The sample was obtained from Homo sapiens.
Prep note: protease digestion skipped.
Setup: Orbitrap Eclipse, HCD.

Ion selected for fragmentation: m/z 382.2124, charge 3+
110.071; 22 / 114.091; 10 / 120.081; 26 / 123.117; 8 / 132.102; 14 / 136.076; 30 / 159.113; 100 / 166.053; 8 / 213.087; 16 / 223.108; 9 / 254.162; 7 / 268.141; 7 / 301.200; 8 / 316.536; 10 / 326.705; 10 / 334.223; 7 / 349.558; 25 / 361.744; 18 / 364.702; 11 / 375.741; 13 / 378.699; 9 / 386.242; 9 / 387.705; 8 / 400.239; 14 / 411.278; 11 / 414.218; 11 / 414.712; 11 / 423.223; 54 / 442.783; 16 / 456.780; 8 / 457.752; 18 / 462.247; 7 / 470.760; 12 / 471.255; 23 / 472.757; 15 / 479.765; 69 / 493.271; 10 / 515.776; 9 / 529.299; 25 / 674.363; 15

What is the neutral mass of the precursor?
Taking the proton mass 1.00728 off the m/z and then multiplying by 3 gives 1143.615 Da.

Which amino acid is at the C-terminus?
Leucine or isoleucine (L/I).

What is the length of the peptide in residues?
It has 9 residues.

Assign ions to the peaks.
132.10 [y1 +L]; 674.36 [y5]; 479.77 [y7(2+) +QR]; 529.30 [y8(2+) +V]; 114.09 [y1-H2O]; 471.26 [y4-NH3]; 470.76 [y7-H2O(2+)]; 159.11 [a2]

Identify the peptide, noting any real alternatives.
SVQRWREAL
Reliability: 0.98
Close rivals: none

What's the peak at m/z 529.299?
m/z 529.299, ion y8(2+), the last 8 residues (VQRWREAL), charge 2+.

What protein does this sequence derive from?
E3 ubiquitin-protein ligase Praja-2 (PJA2, O43164), residues 342 to 350.